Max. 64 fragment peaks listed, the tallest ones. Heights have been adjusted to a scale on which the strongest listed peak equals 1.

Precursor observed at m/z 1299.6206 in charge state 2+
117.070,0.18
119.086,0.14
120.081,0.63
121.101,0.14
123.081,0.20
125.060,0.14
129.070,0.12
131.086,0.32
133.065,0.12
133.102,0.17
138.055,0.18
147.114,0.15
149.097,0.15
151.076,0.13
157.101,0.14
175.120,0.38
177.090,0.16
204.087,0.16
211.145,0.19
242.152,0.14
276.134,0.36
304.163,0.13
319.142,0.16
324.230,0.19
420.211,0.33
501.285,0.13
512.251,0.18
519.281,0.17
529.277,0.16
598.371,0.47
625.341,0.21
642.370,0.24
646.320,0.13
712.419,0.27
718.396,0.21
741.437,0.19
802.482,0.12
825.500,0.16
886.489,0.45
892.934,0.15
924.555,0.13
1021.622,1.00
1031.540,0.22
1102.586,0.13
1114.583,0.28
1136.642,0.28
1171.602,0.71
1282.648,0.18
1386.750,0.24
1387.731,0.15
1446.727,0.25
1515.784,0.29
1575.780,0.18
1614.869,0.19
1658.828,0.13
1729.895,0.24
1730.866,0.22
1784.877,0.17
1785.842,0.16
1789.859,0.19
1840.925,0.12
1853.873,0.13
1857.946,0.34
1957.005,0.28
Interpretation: FQLQEVMM[Oxidation]EFQGPMPAGMLIER, tentative or FQLQEVM[Oxidation]MEFQGPMPAGMLIER, tentative
Annotated peaks, assuming the first: y11 at 1171.602, Imm-F at 120.081, y8 at 886.489, y1 at 175.120, b2 at 276.134, y10 at 1114.583, y13 at 1446.727, y6 at 718.396, y16-CH4SO at 1789.859, y14 at 1575.780, y12-NH3 at 1282.648, y16 at 1853.873, b5 at 646.320, y2 at 304.163

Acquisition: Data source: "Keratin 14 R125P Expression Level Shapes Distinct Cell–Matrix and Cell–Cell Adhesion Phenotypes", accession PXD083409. Organism of origin: Homo sapiens. Digested with trypsin. Run on Q Exactive HF.